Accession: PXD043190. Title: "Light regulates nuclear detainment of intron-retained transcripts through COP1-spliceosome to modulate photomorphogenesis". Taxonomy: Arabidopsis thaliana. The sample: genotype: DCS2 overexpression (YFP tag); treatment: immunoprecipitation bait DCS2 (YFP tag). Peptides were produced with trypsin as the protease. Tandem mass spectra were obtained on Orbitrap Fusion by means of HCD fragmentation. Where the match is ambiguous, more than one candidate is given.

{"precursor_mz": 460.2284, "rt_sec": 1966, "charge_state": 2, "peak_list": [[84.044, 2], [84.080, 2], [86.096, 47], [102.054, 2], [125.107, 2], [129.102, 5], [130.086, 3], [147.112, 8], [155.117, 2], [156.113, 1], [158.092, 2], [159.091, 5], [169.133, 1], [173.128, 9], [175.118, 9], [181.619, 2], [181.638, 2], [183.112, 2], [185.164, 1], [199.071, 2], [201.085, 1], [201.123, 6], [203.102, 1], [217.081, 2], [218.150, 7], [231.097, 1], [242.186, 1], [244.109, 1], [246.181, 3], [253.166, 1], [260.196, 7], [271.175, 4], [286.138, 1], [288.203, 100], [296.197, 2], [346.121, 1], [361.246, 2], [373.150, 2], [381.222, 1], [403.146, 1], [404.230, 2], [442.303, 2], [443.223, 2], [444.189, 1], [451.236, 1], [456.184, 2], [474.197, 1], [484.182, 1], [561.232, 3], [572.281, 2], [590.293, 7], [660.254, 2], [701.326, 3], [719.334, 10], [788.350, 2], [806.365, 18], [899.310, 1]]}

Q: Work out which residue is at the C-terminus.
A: Lysine, written K.

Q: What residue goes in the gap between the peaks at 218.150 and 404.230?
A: Between the peaks lies a gap of 186.080, matching tryptophan (W), for which the residue mass is 186.079.

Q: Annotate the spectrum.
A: 147.112 y1 +K; 218.150 y2 +A; 404.230 y3 +W; 590.293 y5 +EG; 719.334 y6 +E; 806.365 y7 +S; 201.123 b2 +LS; 129.102 y1-H2O; 130.086 y1-NH3; 572.281 y5-H2O; 701.326 y6-H2O; 788.350 y7-H2O; 183.112 b2-H2O; 173.128 a2; 199.071 internal SE-H2O; 217.081 internal SE; 244.109 internal GW; 346.121 internal SEE; 373.150 internal EGW; 403.146 internal SEEG; 444.189 internal EGWA; 84.044 immonium E-H2O; 84.080 immonium K-NH3; 86.096 immonium L/I; 102.054 immonium E; 159.091 immonium W

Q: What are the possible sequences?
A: LSEEGWAK, probability 99%